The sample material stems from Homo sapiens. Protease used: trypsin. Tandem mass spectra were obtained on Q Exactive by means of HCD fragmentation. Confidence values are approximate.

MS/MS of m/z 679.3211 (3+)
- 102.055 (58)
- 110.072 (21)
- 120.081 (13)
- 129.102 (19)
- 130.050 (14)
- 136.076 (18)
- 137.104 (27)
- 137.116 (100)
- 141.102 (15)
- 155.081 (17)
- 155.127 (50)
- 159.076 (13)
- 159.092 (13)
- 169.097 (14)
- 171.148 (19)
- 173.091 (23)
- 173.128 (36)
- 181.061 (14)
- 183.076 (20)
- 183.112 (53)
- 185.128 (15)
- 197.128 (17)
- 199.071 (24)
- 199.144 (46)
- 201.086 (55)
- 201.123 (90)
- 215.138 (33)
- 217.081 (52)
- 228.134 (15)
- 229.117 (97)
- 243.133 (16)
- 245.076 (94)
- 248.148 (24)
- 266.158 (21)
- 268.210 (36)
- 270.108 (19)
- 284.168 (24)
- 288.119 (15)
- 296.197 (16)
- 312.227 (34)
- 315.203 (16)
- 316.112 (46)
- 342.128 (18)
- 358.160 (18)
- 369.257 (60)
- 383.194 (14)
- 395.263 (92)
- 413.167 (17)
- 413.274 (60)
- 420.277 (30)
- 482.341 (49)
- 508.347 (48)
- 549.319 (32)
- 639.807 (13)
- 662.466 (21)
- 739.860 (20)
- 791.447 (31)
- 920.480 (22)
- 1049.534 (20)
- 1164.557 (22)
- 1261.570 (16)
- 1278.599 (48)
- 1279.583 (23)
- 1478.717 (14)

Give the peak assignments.
155.13 is y1 +K(+8) | 284.17 is y2 +E | 420.28 is y3 +K(+8) | 549.32 is y4 +E | 791.45 is y6 +LE | 920.48 is y7 +E | 1049.53 is y8 +E | 1164.56 is y9 +D | 1278.60 is y10 +N | 639.81 is y10++ | 1478.72 is y12 +SL | 739.86 is y12++ | 229.12 is b2 +ID | 358.16 is b3 +E | 137.12 is y1-H2O | 266.16 is y2-H2O | 1261.57 is y10-NH3 | 201.12 is a2 | 270.11 is int(AES-H2O) | 288.12 is int(AES) | 316.11 is int(DEA) | 102.06 is Imm-E

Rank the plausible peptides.
  IDEAESLNDEELEEK(+8)EK(+8) 0.99

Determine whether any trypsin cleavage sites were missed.
No missed cleavages.